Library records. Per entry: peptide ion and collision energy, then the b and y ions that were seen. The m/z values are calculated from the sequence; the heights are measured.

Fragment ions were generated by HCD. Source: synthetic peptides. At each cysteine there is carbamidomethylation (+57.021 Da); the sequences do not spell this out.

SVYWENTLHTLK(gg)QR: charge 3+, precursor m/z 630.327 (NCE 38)
175.119 <16%> <y1>;
187.108 <36%> <b2>;
303.178 <12%> <y2>;
448.757 <24%> <y6²⁺>;
505.299 <5%> <y7²⁺>;
536.250 <2%> <b4>;
545.315 <26%> <y3>;
555.823 <7%> <y8²⁺>;
612.844 <14%> <y9²⁺>;
658.399 <38%> <y4>;
677.365 <24%> <y10²⁺>;
759.447 <81%> <y5>;
770.405 <18%> <y11²⁺>;
851.937 <8%> <y12²⁺>;
896.506 <100%> <y6>;
1009.590 <31%> <y7>;
1110.638 <15%> <y8>;
1224.681 <19%> <y9>;
1353.723 <17%> <y10>

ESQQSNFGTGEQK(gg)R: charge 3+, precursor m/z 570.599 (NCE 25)
175.119 <5%> <y1>;
217.082 <5%> <b2>;
273.161 <1%> <y3²⁺>;
337.683 <2%> <y4²⁺>;
345.140 <3%> <b3>;
366.193 <13%> <y5²⁺>;
416.717 <14%> <y6²⁺>;
417.257 <4%> <y2>;
445.228 <23%> <y7²⁺>;
473.199 <4%> <b4>;
518.762 <31%> <y8²⁺>;
545.315 <14%> <y3>;
575.784 <29%> <y9²⁺>;
619.300 <100%> <y10²⁺>;
683.329 <54%> <y11²⁺>;
731.379 <27%> <y5>;
747.358 <11%> <y12²⁺>;
790.874 <6%> <y13²⁺>;
821.342 <2%> <b7>;
832.427 <12%> <y6>;
878.364 <2%> <b8>;
889.449 <25%> <y7>;
1036.517 <5%> <y8>

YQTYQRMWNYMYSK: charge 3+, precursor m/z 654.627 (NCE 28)
147.113 <6%> <y1>;
234.145 <10%> <y2>;
292.129 <22%> <b2>;
393.177 <3%> <b3>;
397.208 <8%> <y3>;
528.249 <4%> <y4>;
636.285 <2%> <b9²⁺>;
639.792 <4%> <y9²⁺>;
691.312 <4%> <y5>;
703.821 <9%> <y10²⁺>;
785.352 <18%> <y11²⁺>;
805.355 <4%> <y6>;
835.876 <100%> <y12²⁺>;
899.906 <15%> <y13²⁺>;
991.434 <2%> <y7>

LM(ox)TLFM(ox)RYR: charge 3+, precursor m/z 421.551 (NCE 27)
175.119 <4%> <y1>;
261.127 <6%> <b2>;
321.163 <1%> <y4²⁺>;
338.182 <1%> <y2>;
362.174 <2%> <b3>;
394.697 <7%> <y5²⁺>;
451.239 <10%> <y6²⁺>;
475.258 <1%> <b4>;
501.763 <100%> <y7²⁺>;
575.281 <53%> <y8²⁺>

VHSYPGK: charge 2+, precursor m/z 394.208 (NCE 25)
147.113 <20%> <y1>;
204.134 <5%> <y2>;
237.135 <38%> <b2>;
301.187 <45%> <y3>;
324.167 <5%> <b3>;
344.674 <100%> <y6²⁺>;
464.250 <5%> <y4>;
487.230 <4%> <b4>;
551.282 <46%> <y5>;
641.304 <4%> <b6>;
688.341 <6%> <y6>

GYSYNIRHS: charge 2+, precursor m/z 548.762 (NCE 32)
221.092 <23%> <b2>;
243.109 <12%> <y2>;
395.204 <11%> <y6²⁺>;
438.720 <30%> <y7²⁺>;
512.294 <16%> <y4>;
626.337 <41%> <y5>;
789.400 <37%> <y6>;
854.416 <14%> <b7>;
876.432 <100%> <y7>

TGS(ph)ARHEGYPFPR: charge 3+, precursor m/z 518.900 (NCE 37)
159.076 <4%> <b2>;
175.119 <8%> <y1>;
258.650 <24%> <y4²⁺>;
272.172 <23%> <y2>;
419.240 <17%> <y3>;
501.743 <2%> <y8²⁺>;
516.293 <100%> <y4>;
579.794 <4%> <y9²⁺>;
615.312 <8%> <y10²⁺>;
679.356 <14%> <y5>;
736.378 <19%> <y6>;
865.420 <7%> <y7>;
1002.479 <5%> <y8>

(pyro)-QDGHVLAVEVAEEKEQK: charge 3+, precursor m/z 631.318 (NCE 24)
147.113 <15%> <y1>;
275.171 <29%> <y2>;
317.153 <4%> <b6²⁺>;
331.179 <8%> <y5²⁺>;
352.672 <5%> <b7²⁺>;
395.701 <5%> <y6²⁺>;
402.206 <11%> <b8²⁺>;
404.214 <9%> <y3>;
421.147 <24%> <b4>;
431.219 <32%> <y7²⁺>;
466.727 <19%> <b9²⁺>;
480.753 <44%> <y8²⁺>;
516.261 <20%> <b10²⁺>;
520.215 <21%> <b5>;
532.309 <14%> <y4>;
545.275 <14%> <y9²⁺>;
551.780 <6%> <b11²⁺>;
594.809 <8%> <y10²⁺>;
630.328 <23%> <y11²⁺>;
633.299 <26%> <b6>;
661.352 <22%> <y5>;
686.870 <47%> <y12²⁺>;
704.336 <49%> <b7>;
736.404 <33%> <y13²⁺>;
790.394 <44%> <y6>;
803.405 <45%> <b8>;
809.391 <50%> <b15²⁺>;
861.431 <66%> <y7>;
873.421 <16%> <b16²⁺>;
932.447 <100%> <b9>;
960.500 <20%> <y8>;
1031.516 <30%> <b10>;
1089.542 <10%> <y9>;
1102.553 <13%> <b11>;
1231.595 <7%> <b12>;
1360.638 <7%> <b13>

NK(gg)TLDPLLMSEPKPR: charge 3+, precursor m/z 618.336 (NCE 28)
175.119 <5%> <y1>;
249.163 <12%> <y4²⁺>;
272.172 <8%> <y2>;
357.188 <41%> <b2>;
422.721 <10%> <y7²⁺>;
448.745 <5%> <b7²⁺>;
458.236 <10%> <b3>;
479.263 <11%> <y8²⁺>;
497.319 <41%> <y4>;
505.287 <12%> <b8²⁺>;
571.320 <4%> <b4>;
584.331 <60%> <y10²⁺>;
626.362 <8%> <y5>;
641.845 <26%> <y11²⁺>;
686.347 <13%> <b5>;
698.387 <27%> <y12²⁺>;
713.394 <44%> <y6>;
748.911 <100%> <y13²⁺>;
783.400 <10%> <b6>;
844.435 <44%> <y7>;
896.484 <30%> <b7>;
957.519 <25%> <y8>;
1009.568 <14%> <b8>;
1167.655 <8%> <y10>;
1282.682 <5%> <y11>

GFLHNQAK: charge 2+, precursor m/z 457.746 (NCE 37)
147.113 <52%> <y1>;
205.097 <56%> <b2>;
218.150 <41%> <y2>;
299.159 <88%> <y5²⁺>;
346.208 <22%> <y3>;
349.174 <3%> <b6²⁺>;
355.701 <23%> <y6²⁺>;
429.235 <3%> <y7²⁺>;
455.240 <13%> <b4>;
460.251 <100%> <y4>;
569.283 <17%> <b5>;
597.310 <89%> <y5>;
697.342 <11%> <b6>;
710.394 <31%> <y6>;
768.379 <2%> <b7>

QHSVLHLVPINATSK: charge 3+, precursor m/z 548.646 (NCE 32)
147.113 <7%> <y1>;
234.145 <4%> <y2>;
266.125 <3%> <b2>;
335.193 <4%> <y3>;
351.688 <17%> <b6²⁺>;
365.708 <23%> <y7²⁺>;
406.230 <3%> <y4>;
408.230 <11%> <b7²⁺>;
457.764 <2%> <b8²⁺>;
506.290 <2%> <b9²⁺>;
520.273 <11%> <y5>;
540.314 <5%> <y10²⁺>;
565.309 <4%> <b5>;
633.357 <5%> <y6>;
689.906 <7%> <y13²⁺>;
702.368 <6%> <b6>;
730.409 <100%> <y7>;
829.478 <18%> <y8>;
914.521 <2%> <b8>;
942.562 <7%> <y9>

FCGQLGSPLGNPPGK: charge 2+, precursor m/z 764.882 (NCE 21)
301.187 <9%> <y3>;
308.106 <27%> <b2>;
398.240 <100%> <y4>;
493.186 <23%> <b4>;
512.283 <5%> <y5>;
569.304 <14%> <y6>;
606.270 <32%> <b5>;
663.292 <9%> <b6>;
691.348 <9%> <y14²⁺>;
750.324 <18%> <b7>;
779.441 <50%> <y8>;
866.473 <14%> <y9>;
923.495 <59%> <y10>;
960.461 <5%> <b9>;
1036.579 <23%> <y11>;
1131.525 <36%> <b11>;
1221.659 <23%> <y13>